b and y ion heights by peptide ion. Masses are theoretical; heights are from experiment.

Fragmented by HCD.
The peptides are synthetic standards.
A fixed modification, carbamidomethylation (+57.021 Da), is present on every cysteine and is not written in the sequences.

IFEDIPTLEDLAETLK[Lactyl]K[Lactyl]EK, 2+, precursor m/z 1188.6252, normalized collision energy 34
147.11  112 <y1>,
261.16  1000 <b2>,
276.16  80 <y2>,
390.20  172 <b3>,
476.27  485 <y3>,
505.23  709 <b4>,
676.39  528 <y4>,
789.47  179 <y5>,
890.52  371 <y6>,
1019.56  244 <y7>,
1090.60  300 <y8>,
1203.68  125 <y9>,
1318.71  207 <y10>,
1447.75  149 <y11>,
1758.94  336 <y14>

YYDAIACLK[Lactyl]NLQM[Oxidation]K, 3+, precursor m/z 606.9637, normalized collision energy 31
147.11  1000 <y1>,
268.15  72 <y4²⁺>,
294.15  578 <y2>,
325.17  249 <y5²⁺>,
327.13  373 <b2>,
422.21  306 <y3>,
425.23  162 <y6²⁺>,
442.16  809 <b3>,
513.20  647 <b4>,
535.29  259 <y4>,
626.28  387 <b5>,
649.33  878 <y5>,
697.32  179 <b6>,
849.45  790 <y6>,
857.35  90 <b7>,
962.53  150 <y7>

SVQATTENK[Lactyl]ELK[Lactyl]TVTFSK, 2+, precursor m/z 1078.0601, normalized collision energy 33
147.11  141 <y1>,
187.11  413 <b2>,
234.14  567 <y2>,
315.17  951 <b3>,
381.21  411 <y3>,
386.20  350 <b4>,
482.26  1000 <y4>,
487.25  104 <b5>,
581.33  403 <y5>,
682.38  842 <y6>,
717.34  108 <b7>,
882.49  572 <y7>,
995.58  413 <y8>,
1031.50  103 <b9>,
1124.62  506 <y9>,
1324.74  344 <y10>,
1438.78  334 <y11>,
1473.74  52 <b12>,
1567.82  196 <y12>,
1668.87  275 <y13>,
1769.92  155 <y14>,
1840.95  121 <y15>

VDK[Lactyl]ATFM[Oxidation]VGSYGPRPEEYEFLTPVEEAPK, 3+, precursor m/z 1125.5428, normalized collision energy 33
147.11  577 <y1>,
244.17  1000 <y2>,
315.20  238 <y3>,
415.22  970 <b3>,
444.25  278 <y4>,
769.41  509 <y7>,
870.46  269 <y8>,
983.54  243 <y9>,
1016.01  254 <y17²⁺>,
1044.52  376 <y18²⁺>,
1198.08  698 <y21²⁺>,
1247.61  380 <y22²⁺>,
1321.13  222 <y23²⁺>,
1394.66  291 <y24²⁺>,
1445.19  420 <y25²⁺>

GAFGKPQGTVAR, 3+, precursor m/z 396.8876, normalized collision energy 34
129.07  96 <b2>,
175.12  102 <y1>,
246.16  46 <y2>,
316.18  7 <y6²⁺>,
345.22  46 <y3>,
364.71  344 <y7²⁺>,
428.75  45 <y8²⁺>,
446.27  33 <y4>,
457.26  54 <y9²⁺>,
472.25  3 <b10²⁺>,
503.29  276 <y5>,
530.80  25 <y10²⁺>,
631.35  198 <y6>,
728.40  1000 <y7>,
856.50  9 <y8>,
913.52  16 <y9>

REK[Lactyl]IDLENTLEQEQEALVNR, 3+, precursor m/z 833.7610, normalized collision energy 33
175.12  594 <y1>,
289.16  827 <y2>,
357.69  85 <b5²⁺>,
388.23  860 <y3>,
486.27  87 <b3>,
501.31  452 <y4>,
572.35  791 <y5>,
586.30  567 <b9²⁺>,
599.35  269 <b4>,
701.39  625 <y6>,
714.38  826 <b5>,
715.37  284 <y12²⁺>,
827.46  486 <b6>,
829.45  813 <y7>,
956.50  984 <b7>,
958.50  874 <y8>,
964.47  112 <b15²⁺>,
1070.55  683 <b8>,
1086.55  796 <y9>,
1171.60  641 <b9>,
1215.60  1000 <y10>,
1284.68  410 <b10>,
1328.68  180 <y11>,
1413.72  578 <b11>,
1541.78  134 <b12>

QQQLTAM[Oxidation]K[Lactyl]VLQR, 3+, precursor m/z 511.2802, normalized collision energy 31
175.12  956 <y1>,
208.63  41 <y3²⁺>,
257.12  108 <b2>,
303.18  264 <y2>,
358.23  61 <y5²⁺>,
385.18  82 <b3>,
416.26  1000 <y3>,
431.74  79 <y6²⁺>,
498.27  96 <b4>,
515.33  658 <y4>,
517.79  18 <y8²⁺>,
574.33  29 <y9²⁺>,
599.31  72 <b5>,
615.33  41 <b10²⁺>,
670.35  136 <b6>,
715.45  528 <y5>,
862.48  64 <y6>,
933.52  76 <y7>,
1017.50  3 <b8>

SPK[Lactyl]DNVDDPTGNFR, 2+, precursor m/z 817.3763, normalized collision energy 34
175.12  87 <y1>,
185.09  76 <b2>,
322.19  30 <y2>,
385.21  234 <b3>,
436.23  14 <y3>,
493.25  78 <y4>,
500.24  90 <b4>,
594.30  31 <y5>,
614.28  72 <b5>,
691.35  1000 <y6>,
713.35  45 <b6>,
725.33  10 <y12²⁺>,
773.86  61 <y13²⁺>,
806.38  189 <y7>,
828.37  16 <b7>,
921.41  263 <y8>,
943.40  20 <b8>,
1020.47  101 <y9>,
1134.52  163 <y10>,
1249.54  264 <y11>,
1449.66  81 <y12>,
1459.63  9 <b13>

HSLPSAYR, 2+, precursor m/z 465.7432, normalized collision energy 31
175.12  222 <y1>,
218.12  3 <b4²⁺>,
225.10  862 <b2>,
297.16  34 <y5²⁺>,
338.18  161 <y2>,
353.70  6 <y6²⁺>,
409.22  30 <y3>,
435.24  4 <b4>,
496.25  46 <y4>,
522.27  10 <b5>,
593.30  1000 <y5>,
706.39  572 <y6>,
756.37  13 <b7>,
793.42  865 <y7>

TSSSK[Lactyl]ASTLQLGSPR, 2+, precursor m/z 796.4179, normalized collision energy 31
175.12  197 <y1>,
189.09  131 <b2>,
272.17  333 <y2>,
276.12  11 <b3>,
359.20  289 <y3>,
363.15  18 <b4>,
416.23  518 <y4>,
468.24  11 <b9²⁺>,
529.31  314 <y5>,
563.27  97 <b5>,
615.35  89 <y11²⁺>,
634.30  43 <b6>,
657.37  356 <y6>,
658.86  21 <y12²⁺>,
770.45  251 <y7>,
871.50  378 <y8>,
935.47  8 <b9>,
958.53  869 <y9>,
1029.57  1000 <y10>,
1063.53  20 <b10>,
1229.68  116 <y11>,
1316.72  135 <y12>,
1403.75  71 <y13>

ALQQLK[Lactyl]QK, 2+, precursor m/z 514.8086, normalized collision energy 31
147.11  467 <y1>,
185.13  853 <b2>,
275.17  432 <y2>,
294.69  18 <y4²⁺>,
313.19  327 <b3>,
358.72  9 <y5²⁺>,
377.73  24 <b6²⁺>,
422.75  148 <y6²⁺>,
441.25  142 <b4>,
475.29  1000 <y3>,
479.29  140 <y7²⁺>,
554.33  101 <b5>,
588.37  764 <y4>,
716.43  826 <y5>,
754.45  33 <b6>,
844.49  835 <y6>,
957.57  27 <y7>

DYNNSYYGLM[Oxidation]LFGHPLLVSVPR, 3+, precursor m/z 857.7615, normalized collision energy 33
175.12  72 <y1>,
272.17  178 <y2>,
279.10  154 <b2>,
371.24  41 <y3>,
393.14  68 <b3>,
440.78  29 <y8²⁺>,
458.27  186 <y4>,
507.18  32 <b4>,
509.31  36 <y9²⁺>,
537.82  23 <y10²⁺>,
557.34  131 <y5>,
594.22  60 <b5>,
611.36  55 <y11²⁺>,
667.90  49 <y12²⁺>,
670.42  105 <y6>,
741.42  95 <y13²⁺>,
757.28  10 <b6>,
783.51  43 <y7>,
797.96  50 <y14²⁺>,
826.47  228 <y15²⁺>,
880.56  1000 <y8>,
908.00  188 <y16²⁺>,
989.53  86 <y17²⁺>,
1017.62  196 <y9>,
1033.05  52 <y18²⁺>,
1074.64  432 <y10>,
1090.07  18 <y19²⁺>,
1221.71  301 <y11>,
1228.63  10 <y21²⁺>,
1334.79  172 <y12>,
1481.83  35 <y13>,
1651.94  19 <y15>

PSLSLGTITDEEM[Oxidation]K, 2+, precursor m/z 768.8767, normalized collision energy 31
147.11  1000 <y1>,
185.09  917 <b2>,
294.15  235 <y2>,
298.18  385 <b3>,
385.21  628 <b4>,
423.19  148 <y3>,
441.20  62 <y7²⁺>,
498.29  226 <b5>,
520.23  254 <y9²⁺>,
552.23  298 <y4>,
555.31  133 <b6>,
576.78  16 <y10²⁺>,
667.26  108 <y5>,
870.49  10 <b9>,
881.39  281 <y7>,
982.44  182 <y8>,
1039.46  750 <y9>,
1152.55  466 <y10>,
1239.58  553 <y11>,
1352.66  101 <y12>,
1439.69  95 <y13>

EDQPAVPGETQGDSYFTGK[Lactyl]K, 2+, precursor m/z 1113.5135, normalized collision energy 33
147.11  36 <y1>,
245.08  29 <b2>,
347.23  31 <y2>,
373.14  227 <b3>,
404.25  93 <y3>,
470.19  44 <b4>,
505.30  127 <y4>,
541.23  186 <b5>,
640.29  108 <b6>,
652.37  120 <y5>,
793.87  216 <y14²⁺>,
794.37  120 <b8>,
815.43  43 <y6>,
843.40  42 <y15²⁺>,
902.46  221 <y7>,
1017.49  36 <y8>,
1074.51  189 <y9>,
1202.57  51 <y10>,
1303.62  123 <y11>,
1432.66  35 <y12>,
1489.68  66 <y13>,
1586.73  1000 <y14>,
1853.89  34 <y17>